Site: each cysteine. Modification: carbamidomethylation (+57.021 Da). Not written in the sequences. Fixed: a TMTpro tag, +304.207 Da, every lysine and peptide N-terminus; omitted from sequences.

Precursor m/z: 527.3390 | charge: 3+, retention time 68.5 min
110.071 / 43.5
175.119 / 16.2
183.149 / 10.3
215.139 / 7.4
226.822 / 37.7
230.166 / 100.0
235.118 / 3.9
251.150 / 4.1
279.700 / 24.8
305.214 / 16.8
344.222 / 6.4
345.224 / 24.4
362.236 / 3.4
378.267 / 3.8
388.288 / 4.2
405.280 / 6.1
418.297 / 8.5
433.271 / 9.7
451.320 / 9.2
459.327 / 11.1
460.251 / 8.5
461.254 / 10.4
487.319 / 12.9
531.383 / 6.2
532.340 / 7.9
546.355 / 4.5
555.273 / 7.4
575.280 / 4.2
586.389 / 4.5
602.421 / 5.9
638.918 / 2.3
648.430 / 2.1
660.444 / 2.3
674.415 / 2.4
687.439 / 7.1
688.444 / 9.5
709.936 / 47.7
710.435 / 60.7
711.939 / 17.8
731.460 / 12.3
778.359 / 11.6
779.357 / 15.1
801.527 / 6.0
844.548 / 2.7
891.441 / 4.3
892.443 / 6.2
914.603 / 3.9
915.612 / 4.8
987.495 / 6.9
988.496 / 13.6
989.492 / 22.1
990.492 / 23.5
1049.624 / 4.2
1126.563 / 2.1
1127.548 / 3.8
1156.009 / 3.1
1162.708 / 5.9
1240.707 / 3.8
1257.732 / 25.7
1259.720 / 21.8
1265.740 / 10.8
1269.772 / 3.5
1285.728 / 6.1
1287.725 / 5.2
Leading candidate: LLAEIKER (fairly high, 90%)
Chemical formula: C59[13C]14H128N14[15N]4O19; Precursor error: -0.2 ppm; Measured neutral mass: 1578.995 Da; Order not fixed by the main ion series: K6-E7
What each peak is:
* 175.119 = y1
* 305.214 = intact tag
* 418.297 = b1
* 531.383 = b2
* 602.421 = b3
* 731.460 = b4
* 844.548 = b5
* 1049.624 = y6
* 1162.708 = y7

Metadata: Proteins were proteolysed with trypsin. Source instrument: Orbitrap Fusion Lumos.